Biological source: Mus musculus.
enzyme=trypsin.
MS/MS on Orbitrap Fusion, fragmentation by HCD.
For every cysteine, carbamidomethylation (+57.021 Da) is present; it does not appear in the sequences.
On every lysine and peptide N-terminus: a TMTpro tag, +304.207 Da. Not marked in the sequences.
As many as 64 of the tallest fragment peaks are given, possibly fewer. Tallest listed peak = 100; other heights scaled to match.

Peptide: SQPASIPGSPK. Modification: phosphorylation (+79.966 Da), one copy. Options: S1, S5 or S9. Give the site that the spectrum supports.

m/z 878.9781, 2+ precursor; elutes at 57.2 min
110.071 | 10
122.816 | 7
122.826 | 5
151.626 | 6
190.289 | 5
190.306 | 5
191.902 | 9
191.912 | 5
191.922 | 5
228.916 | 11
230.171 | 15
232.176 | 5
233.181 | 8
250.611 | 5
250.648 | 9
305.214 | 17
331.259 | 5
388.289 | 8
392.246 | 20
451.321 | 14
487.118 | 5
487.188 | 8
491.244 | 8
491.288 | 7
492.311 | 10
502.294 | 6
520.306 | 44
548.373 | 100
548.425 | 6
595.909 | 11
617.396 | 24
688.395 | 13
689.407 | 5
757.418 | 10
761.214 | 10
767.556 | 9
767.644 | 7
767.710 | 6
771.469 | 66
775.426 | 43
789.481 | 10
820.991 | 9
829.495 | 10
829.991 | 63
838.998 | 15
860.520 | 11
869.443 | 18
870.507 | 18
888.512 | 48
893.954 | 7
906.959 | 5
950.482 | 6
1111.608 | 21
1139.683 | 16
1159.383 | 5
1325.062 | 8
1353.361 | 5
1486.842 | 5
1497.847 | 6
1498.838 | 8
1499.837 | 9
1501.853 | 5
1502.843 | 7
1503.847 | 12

The modification lies on S9, hence SQPASIPGS[Phospho]PK. Take b5 at 775.426, y5 at 869.443 and b6 at 888.512: this evidence fits S9 and not S5. A modification at S9 accounts for b2 at 520.306, b5 at 775.426 and b6 at 888.512, whereas one at S1 does not.

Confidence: 0.99
Marked peaks: 451.32 -> y1 +K; 548.37 -> y2 +P; 869.44 -> y5 +PGS[Phospho]; 392.25 -> b1 +S; 520.31 -> b2 +Q; 688.40 -> b4 +PA; 775.43 -> b5 +S; 888.51 -> b6 +I; 617.40 -> y3-H3PO4; 771.47 -> y5-H3PO4; 1139.68 -> y9-H3PO4; 502.29 -> b2-H2O; 757.42 -> b5-H2O; 870.51 -> b6-H2O; 1111.61 -> b9-H3PO4; 492.31 -> a2; 860.52 -> a6; 829.99 -> precursor-H3PO4(2+); 305.21 -> tag ion